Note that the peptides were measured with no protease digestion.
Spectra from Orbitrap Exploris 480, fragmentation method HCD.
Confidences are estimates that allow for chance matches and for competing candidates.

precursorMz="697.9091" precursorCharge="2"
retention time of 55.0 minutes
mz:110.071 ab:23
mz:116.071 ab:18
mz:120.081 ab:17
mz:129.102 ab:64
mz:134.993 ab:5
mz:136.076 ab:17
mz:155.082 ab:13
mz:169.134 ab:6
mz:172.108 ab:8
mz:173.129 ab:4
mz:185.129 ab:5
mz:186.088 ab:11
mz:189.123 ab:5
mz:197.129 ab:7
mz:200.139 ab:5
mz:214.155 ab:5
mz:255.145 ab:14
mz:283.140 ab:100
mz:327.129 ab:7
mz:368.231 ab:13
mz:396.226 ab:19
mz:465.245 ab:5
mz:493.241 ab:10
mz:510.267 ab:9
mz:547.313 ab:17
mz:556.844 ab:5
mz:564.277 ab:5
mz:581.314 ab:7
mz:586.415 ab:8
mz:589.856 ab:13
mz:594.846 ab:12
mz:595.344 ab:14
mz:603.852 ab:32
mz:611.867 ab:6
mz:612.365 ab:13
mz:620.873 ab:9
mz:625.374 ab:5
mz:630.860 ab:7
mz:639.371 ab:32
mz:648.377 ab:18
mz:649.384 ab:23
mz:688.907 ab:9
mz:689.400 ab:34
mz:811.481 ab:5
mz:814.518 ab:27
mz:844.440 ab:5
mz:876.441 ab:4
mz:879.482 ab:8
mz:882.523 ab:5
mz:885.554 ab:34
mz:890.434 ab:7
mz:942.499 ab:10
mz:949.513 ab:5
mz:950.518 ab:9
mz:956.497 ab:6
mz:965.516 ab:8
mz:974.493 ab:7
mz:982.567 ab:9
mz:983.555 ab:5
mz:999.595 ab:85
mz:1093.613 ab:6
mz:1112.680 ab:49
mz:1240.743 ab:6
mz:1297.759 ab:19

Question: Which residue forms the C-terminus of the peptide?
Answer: V, that is, valine.

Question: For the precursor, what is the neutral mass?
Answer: (m/z − 1.00728) × 2 = 1393.804 Da.

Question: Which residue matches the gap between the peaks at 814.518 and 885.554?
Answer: A residue mass of 71.037, that of alanine (A), matches the observed gap of 71.036.

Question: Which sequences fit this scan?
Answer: PGQLNADLRKLAV, probability 0.99

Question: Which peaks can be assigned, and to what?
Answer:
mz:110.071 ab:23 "?"
mz:116.071 ab:18 "?"
mz:120.081 ab:17 "?"
mz:129.102 ab:64 "?"
mz:134.993 ab:5 "?"
mz:136.076 ab:17 "?"
mz:155.082 ab:13 "b2"
mz:169.134 ab:6 "?"
mz:172.108 ab:8 "?"
mz:173.129 ab:4 "?"
mz:185.129 ab:5 "internal LA"
mz:186.088 ab:11 "internal GQ"
mz:189.123 ab:5 "y2"
mz:197.129 ab:7 "?"
mz:200.139 ab:5 "?"
mz:214.155 ab:5 "?"
mz:255.145 ab:14 "a3"
mz:283.140 ab:100 "b3"
mz:327.129 ab:7 "?"
mz:368.231 ab:13 "a4"
mz:396.226 ab:19 "b4"
mz:465.245 ab:5 "?"
mz:493.241 ab:10 "b5-NH3"
mz:510.267 ab:9 "b5"
mz:547.313 ab:17 "b10++"
mz:556.844 ab:5 "y10++"
mz:564.277 ab:5 "b6-NH3"
mz:581.314 ab:7 "?"
mz:586.415 ab:8 "?"
mz:589.856 ab:13 "?"
mz:594.846 ab:12 "b11-H2O++"
mz:595.344 ab:14 "b11-NH3++"
mz:603.852 ab:32 "b11++"
mz:611.867 ab:6 "y11-H2O++"
mz:612.365 ab:13 "y11-NH3++"
mz:620.873 ab:9 "y11++"
mz:625.374 ab:5 "?"
mz:630.860 ab:7 "b12-NH3++"
mz:639.371 ab:32 "b12++"
mz:648.377 ab:18 "?"
mz:649.384 ab:23 "y12++"
mz:688.907 ab:9 "parent-H2O++"
mz:689.400 ab:34 "parent-NH3++"
mz:811.481 ab:5 "?"
mz:814.518 ab:27 "y7"
mz:844.440 ab:5 "?"
mz:876.441 ab:4 "?"
mz:879.482 ab:8 "?"
mz:882.523 ab:5 "?"
mz:885.554 ab:34 "y8"
mz:890.434 ab:7 "?"
mz:942.499 ab:10 "?"
mz:949.513 ab:5 "?"
mz:950.518 ab:9 "?"
mz:956.497 ab:6 "?"
mz:965.516 ab:8 "b9"
mz:974.493 ab:7 "?"
mz:982.567 ab:9 "y9-NH3"
mz:983.555 ab:5 "?"
mz:999.595 ab:85 "y9"
mz:1093.613 ab:6 "b10"
mz:1112.680 ab:49 "y10"
mz:1240.743 ab:6 "y11"
mz:1297.759 ab:19 "y12"